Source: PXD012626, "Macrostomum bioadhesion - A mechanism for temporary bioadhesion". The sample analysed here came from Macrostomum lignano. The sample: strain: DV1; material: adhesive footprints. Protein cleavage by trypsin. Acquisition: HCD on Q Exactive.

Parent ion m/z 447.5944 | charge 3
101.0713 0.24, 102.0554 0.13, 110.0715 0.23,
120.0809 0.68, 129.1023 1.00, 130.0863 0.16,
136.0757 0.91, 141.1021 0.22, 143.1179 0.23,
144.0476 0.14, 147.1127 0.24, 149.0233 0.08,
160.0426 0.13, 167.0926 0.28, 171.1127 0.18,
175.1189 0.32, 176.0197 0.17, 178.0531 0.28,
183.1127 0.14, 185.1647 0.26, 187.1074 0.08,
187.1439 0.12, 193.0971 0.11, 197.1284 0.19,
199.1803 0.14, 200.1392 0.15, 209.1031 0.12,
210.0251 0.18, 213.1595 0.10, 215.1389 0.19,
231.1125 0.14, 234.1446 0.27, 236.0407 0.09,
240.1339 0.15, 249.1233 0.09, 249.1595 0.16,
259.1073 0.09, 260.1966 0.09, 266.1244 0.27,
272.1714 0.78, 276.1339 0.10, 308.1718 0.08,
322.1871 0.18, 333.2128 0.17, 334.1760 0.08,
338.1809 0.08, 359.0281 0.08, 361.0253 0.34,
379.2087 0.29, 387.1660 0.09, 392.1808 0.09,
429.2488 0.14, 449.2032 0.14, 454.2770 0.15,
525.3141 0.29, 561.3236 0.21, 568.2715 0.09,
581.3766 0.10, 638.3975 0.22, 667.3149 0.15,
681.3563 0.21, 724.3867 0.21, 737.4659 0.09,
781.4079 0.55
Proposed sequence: AKEFQVLAH[+57.0215]IK
Posterior probability: 0.75
Neutral mass: 1339.761 Da
Assignments: 129.1023 y_1-H2O; 120.0809 imm F; 525.3141 y_4; 101.0713 imm Q; 147.1127 y_1; 110.0715 imm H; 638.3975 y_5; 130.0863 y_1-NH3; 200.1392 b_2; 454.2770 y_3; 183.1127 b_2-NH3; 102.0554 imm E; 260.1966 y_2; 737.4659 y_6